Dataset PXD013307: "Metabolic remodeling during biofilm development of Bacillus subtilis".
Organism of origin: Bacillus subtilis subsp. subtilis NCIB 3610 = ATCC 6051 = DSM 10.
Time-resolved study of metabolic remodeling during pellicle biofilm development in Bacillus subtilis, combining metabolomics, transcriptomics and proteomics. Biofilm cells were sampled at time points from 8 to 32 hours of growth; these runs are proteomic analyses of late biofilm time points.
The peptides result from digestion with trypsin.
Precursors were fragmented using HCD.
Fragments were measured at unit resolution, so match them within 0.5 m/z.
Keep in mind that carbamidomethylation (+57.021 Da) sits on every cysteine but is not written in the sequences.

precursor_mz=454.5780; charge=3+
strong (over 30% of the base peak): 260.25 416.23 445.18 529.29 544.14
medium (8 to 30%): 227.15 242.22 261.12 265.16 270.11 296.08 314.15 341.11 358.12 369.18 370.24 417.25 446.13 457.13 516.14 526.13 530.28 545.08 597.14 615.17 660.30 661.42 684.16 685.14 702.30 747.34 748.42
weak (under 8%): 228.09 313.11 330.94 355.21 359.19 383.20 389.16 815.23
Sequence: SPEMVASMLGVLK (prob. 99%)
Modifications: none; Theoretical neutral mass: 1360.7094 Da; Precursor mass error: +2.0 ppm; Matched intensity: 69%; From protein: Dimodular nonribosomal peptide synthase (dhbF, P45745); Protein positions: 518-530; Precursor neutral mass: 1360.712 Da
Annotated peaks:
- y2, 260.25
- y5(2+), 265.16
- b3-18, 296.08
- b3, 314.15
- y6(2+), 330.94
- y4, 416.23
- b4, 445.18
- b4 iso1, 446.13
- b5-18, 526.13
- y5, 529.29
- y5 iso1, 530.28
- b5, 544.14
- b5 iso1, 545.08
- b6, 615.17
- y6, 660.30
- y6 iso1, 661.42
- b7, 702.30
- y7, 747.34
- y7 iso1, 748.42
- b8-18, 815.23